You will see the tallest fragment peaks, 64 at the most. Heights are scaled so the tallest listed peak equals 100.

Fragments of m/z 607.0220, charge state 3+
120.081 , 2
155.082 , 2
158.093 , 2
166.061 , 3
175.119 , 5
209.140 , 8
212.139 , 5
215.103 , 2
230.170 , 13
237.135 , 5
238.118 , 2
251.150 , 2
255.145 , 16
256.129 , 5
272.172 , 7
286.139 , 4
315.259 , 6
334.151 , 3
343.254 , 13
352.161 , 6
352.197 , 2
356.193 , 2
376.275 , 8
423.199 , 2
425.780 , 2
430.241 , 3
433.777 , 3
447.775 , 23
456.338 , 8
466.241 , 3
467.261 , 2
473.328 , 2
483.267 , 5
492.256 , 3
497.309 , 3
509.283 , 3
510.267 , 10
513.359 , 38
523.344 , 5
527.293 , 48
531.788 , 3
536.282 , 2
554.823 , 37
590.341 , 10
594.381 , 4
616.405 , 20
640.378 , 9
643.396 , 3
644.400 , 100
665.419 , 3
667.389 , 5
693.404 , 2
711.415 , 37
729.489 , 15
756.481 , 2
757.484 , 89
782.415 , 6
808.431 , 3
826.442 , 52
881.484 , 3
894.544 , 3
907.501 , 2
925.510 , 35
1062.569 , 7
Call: (tmt)-IIGMIHVDALPGTPR (prob. 0.99)
Modified residues: a TMT 6/10/11-plex tag on the N-terminus; Molecular formula: C79[13C]4H140N21[15N]O21S; Calculated monoisotopic mass: 1818.0389 Da; Mass error: +2.9 ppm; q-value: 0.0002
Peaks accounted for: 155.082 [int PG], 158.093 [y1-NH3], 175.119 [y1], 209.140 [int HV-CO], 215.103 [int VD], 230.170 [intact tag], 237.135 [int HV], 238.118 [int PGT-H2O], 251.150 [int IH], 255.145 [y2-NH3], 256.129 [int PGT], 272.172 [y2], 286.139 [int VDA], 315.259 [a1], 343.254 [b1], 352.161 [int HVD], 356.193 [y3-NH3], 423.199 [int HVDA], 430.241 [y4], 447.775 [b6^2], 456.338 [b2], 497.309 [b7^2], 509.283 [y5-H2O], 510.267 [y5-NH3], 513.359 [b3], 527.293 [y5], 531.788 [y10^2], 554.823 [b8^2], 590.341 [b9^2], 616.405 [a4], 640.378 [y6], 644.400 [b4], 693.404 [y7-H2O], 711.415 [y7], 729.489 [a5], 757.484 [b5], 808.431 [y8-H2O], 826.442 [y8], 894.544 [b6], 907.501 [y9-H2O], 925.510 [y9], 1062.569 [y10]

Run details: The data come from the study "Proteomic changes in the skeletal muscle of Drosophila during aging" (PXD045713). Organism of origin: Drosophila melanogaster. Experimental condition: run type: fraction series; strain: w1118; material: thorax (skeletal muscle), male; mixed conditions: age 1 week and 8 weeks; fraction: 14. For digestion, trypsin was used. Recorded with HCD fragmentation (instrument: Orbitrap Fusion).